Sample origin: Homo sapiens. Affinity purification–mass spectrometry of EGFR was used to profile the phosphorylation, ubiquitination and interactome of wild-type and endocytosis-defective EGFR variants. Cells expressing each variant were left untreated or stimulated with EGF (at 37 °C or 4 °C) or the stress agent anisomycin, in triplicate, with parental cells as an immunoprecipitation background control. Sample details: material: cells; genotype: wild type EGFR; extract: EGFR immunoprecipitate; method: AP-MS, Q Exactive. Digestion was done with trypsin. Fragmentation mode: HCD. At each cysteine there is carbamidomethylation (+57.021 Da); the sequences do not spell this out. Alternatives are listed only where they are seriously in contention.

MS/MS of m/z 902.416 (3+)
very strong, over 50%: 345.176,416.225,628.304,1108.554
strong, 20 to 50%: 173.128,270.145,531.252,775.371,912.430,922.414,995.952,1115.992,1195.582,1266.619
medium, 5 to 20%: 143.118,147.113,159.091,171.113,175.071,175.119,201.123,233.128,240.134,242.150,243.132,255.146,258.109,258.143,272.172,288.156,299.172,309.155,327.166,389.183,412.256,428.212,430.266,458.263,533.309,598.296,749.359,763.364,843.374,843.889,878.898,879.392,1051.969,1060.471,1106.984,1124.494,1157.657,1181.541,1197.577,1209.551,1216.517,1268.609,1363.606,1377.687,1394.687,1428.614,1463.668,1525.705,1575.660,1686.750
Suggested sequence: SSLGIQEFSACMQASPVHFPN[+0.9840]GSPR
P(correct): 0.99
Formula: C116H177N33O38S2 | Calculated mass: 2704.2374 Da | Backbone bonds with an ion: 21 of 24 | Protein: Dedicator of cytokinesis protein 4 (DOCK4, Q8N1I0) | Position in protein: 1585-1609 | Species: Homo sapiens | Neutral mass: 2704.226 Da | Order not fixed by the main ion series: P16-V17, G22-S23
Peak annotations:
int LG-CO: 143.12
int LG: 171.11
int SL-CO: 173.13
b2: 175.07
y1: 175.12
int SL: 201.12
int SLG-H2O: 240.13
int IQ: 242.15
y2-NH3: 255.15
int QE: 258.11
int SLG: 258.14
b3-H2O: 270.15
y2: 272.17
b3: 288.16
int GIQ: 299.17
b4-H2O: 327.17
b4: 345.18
int LGIQ: 412.26
y4: 416.23
int GIQE: 428.21
a5: 430.27
b5: 458.26
y5: 531.25
y11++: 598.30
y6: 628.30
y14++: 763.36
y7: 775.37
y15++: 843.37
y16++: 878.90
y16++ isotope: 879.39
y8: 912.43
y17++: 922.41
y18++: 995.95
y19++: 1060.47
y10: 1108.55
y20-NH3++: 1115.99
y20++: 1124.49
y11: 1195.58
y22++: 1209.55
y12: 1266.62
y13: 1394.69
y14: 1525.71